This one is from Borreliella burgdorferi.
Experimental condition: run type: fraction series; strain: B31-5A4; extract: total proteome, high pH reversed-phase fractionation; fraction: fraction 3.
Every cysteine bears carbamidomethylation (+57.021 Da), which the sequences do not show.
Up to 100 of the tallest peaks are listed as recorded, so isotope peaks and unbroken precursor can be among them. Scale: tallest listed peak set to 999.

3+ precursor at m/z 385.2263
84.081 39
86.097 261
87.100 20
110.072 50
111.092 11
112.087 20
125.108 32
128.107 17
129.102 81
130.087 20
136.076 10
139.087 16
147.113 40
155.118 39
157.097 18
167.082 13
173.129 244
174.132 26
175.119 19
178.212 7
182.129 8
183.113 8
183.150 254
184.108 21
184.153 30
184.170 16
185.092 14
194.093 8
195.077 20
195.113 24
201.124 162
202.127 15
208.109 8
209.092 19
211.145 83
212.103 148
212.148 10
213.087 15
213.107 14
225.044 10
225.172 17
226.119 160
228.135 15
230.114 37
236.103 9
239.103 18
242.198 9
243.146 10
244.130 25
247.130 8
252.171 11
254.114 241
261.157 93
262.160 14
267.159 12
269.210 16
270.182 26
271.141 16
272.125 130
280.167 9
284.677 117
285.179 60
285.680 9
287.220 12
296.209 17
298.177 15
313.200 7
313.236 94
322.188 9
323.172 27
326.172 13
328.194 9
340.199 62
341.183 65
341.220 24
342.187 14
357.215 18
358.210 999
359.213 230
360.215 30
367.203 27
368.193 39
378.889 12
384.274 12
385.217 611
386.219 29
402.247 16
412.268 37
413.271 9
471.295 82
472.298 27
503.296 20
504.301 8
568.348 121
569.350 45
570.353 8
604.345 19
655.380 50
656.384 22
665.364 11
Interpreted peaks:
y1: 147.113
y2: 261.157
y3: 358.210
y4^2: 228.135
y5: 568.348
y5^2: 284.677
y1-18: 129.102
y1-17: 130.087
y2-18: 243.146
y2-17: 244.130
y3-18: 340.199
y3-17: 341.183
Imm-K-17: 84.081
Imm-L/I: 86.097
Imm-L/I+i: 87.100
y2+i: 262.160
y5^2+i: 285.179
y5^2+2i: 285.680
y3-17+i: 342.187
y3+i: 359.213
y3+2i: 360.215
y5+i: 569.350
y5+2i: 570.353
Putative IDs:
* [+42.0106]-SKLNTIPPNK	99%
Modifications: acetylation on the N-terminus
Matched intensity: 41%
Cleavages seen: 5 of 9
Measured neutral mass: 1152.657 Da
Residues the ladder does not order: S1-T5